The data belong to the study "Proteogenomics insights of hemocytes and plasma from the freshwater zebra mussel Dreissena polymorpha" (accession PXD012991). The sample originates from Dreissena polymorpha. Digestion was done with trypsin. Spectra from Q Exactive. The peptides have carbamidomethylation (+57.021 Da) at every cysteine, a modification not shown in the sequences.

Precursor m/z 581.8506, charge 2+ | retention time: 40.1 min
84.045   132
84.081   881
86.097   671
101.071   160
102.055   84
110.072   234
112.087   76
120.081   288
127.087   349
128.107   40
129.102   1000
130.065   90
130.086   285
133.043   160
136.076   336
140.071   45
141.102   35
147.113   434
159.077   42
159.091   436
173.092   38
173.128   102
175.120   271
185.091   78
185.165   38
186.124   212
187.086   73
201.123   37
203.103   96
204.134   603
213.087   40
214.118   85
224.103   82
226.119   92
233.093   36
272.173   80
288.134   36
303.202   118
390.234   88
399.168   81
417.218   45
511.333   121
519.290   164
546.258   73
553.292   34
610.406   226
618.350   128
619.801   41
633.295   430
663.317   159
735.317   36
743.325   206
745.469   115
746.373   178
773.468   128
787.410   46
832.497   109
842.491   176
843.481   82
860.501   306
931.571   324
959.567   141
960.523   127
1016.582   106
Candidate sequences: {"RQLLVYSVGK": "secure, 99%"}
Modified residues: none; Mass error: -0.3 ppm; Intensity explained: 58%; Bond coverage: 6 of 9; Observed mass: 1161.687 Da
Fragment ions: 84.05 is immonium Q-NH3; 84.08 is immonium K-NH3; 86.10 is immonium L/I; 101.07 is immonium Q; 112.09 is immonium R-NH3; 129.10 is y1-H2O; 130.09 is y1-NH3; 136.08 is immonium Y; 147.11 is y1; 186.12 is y2-H2O; 204.13 is y2; 303.20 is y3; 390.23 is y4; 511.33 is b4; 553.29 is y5; 610.41 is b5; 745.47 is a6; 773.47 is b6; 842.49 is b7-H2O; 843.48 is b7-NH3; 860.50 is b7; 931.57 is a8; 959.57 is b8; 1016.58 is b9